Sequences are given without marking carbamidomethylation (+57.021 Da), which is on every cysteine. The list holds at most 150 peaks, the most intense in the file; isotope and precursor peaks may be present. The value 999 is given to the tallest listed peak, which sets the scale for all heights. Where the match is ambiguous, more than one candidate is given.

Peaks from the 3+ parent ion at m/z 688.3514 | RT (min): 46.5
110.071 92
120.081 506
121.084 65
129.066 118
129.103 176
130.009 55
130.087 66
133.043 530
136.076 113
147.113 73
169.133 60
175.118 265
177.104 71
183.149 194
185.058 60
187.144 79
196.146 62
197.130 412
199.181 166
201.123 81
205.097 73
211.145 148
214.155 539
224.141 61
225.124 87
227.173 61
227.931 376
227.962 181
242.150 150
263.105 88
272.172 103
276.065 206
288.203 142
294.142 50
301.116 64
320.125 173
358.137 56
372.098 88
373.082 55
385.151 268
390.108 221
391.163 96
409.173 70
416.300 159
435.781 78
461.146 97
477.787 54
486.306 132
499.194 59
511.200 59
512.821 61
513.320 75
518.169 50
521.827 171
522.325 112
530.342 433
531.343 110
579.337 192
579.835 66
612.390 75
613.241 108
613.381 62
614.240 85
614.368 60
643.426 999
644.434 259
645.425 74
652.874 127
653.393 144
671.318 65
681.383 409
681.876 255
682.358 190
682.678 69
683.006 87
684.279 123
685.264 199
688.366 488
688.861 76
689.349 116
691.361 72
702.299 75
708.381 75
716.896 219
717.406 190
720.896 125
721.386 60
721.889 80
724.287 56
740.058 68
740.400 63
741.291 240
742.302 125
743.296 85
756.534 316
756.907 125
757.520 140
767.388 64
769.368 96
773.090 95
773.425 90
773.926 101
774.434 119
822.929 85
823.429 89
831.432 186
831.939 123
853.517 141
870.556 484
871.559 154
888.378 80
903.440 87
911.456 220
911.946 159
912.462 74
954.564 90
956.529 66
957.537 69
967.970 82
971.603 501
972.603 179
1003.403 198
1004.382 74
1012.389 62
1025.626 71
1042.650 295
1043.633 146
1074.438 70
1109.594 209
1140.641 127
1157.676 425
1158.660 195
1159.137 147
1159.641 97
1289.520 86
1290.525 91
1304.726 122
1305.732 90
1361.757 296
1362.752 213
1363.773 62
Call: QLCDNAGFDATNILNKLR (secure, 99%)
Modifications: only the fixed ones
Formula: C87H143N27O29S
Precursor error: +2.8 ppm
Measured neutral mass: 2062.032 Da
Ions assigned:
643.426	y5
214.155	a2
133.043	C(cam) immonium
120.081	F immonium
971.603	y8
870.556	y7
530.342	y4
1157.676	y10
681.383	y12(2+)
1361.757	y12
1042.650	y9
385.151	b3-NH3
175.118	y1
644.434	y5 iso1
741.291	b7-H2O
390.108	internal-CDN
911.456	y16(2+)
716.896	y13(2+)
1362.752	y12 iso1
276.065	internal-CD
685.264	b6-NH3
1003.403	b9-H2O
579.337	y10(2+)
682.358	precursor-H2O(3+)
831.432	y15(2+)
972.603	y8 iso1
320.125	internal-GFD
521.827	y9(2+)
416.300	y3
871.559	y7 iso1
242.150	b2
288.203	y2
853.517	y7-NH3
486.306	y8(2+)
652.874	y11(2+)
1140.641	y10-NH3
684.279	b6-H2O
831.939	y15(2+) iso1
1304.726	y11
774.434	y14(2+) iso1
129.066	internal-AG
522.325	y9(2+) iso1
531.343	y4 iso1
613.241	b5-H2O
773.926	y14(2+)
461.146	internal-CDNA
391.163	internal-AGFD
1290.525	b12-NH3
1305.732	y11 iso1
954.564	y8-NH3
823.429	y15-NH3(2+) iso1
263.105	internal-FD
225.124	b2-NH3
683.006	precursor-NH3(3+) iso1
1289.520	b12-H2O
822.929	y15-NH3(2+)
614.240	b5-H2O iso1
888.378	b8-H2O
435.781	y7(2+)
513.320	y4-NH3
702.299	b6
708.381	y13-NH3(2+)
1004.382	b9-NH3
205.097	internal-GF
1025.626	y9-NH3
177.104	internal-GF-CO
1074.438	b10-H2O
682.678	precursor-NH3(3+)
579.835	y10(2+) iso1
121.084	F immonium iso1
301.116	internal-DNA
224.141	b2-H2O
512.821	y9-H2O(2+)
499.194	b4-H2O
358.137	internal-DNAG
477.787	y8-NH3(2+)

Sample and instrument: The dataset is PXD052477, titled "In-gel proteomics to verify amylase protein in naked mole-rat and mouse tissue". The study's record names Mus musculus and Heterocephalus glaber. Conditions of this sample: extract: in-gel tryptic digest. Enzyme used for proteolysis: trypsin. Fragmentation was carried out by HCD, with Orbitrap Exploris 480 as the instrument.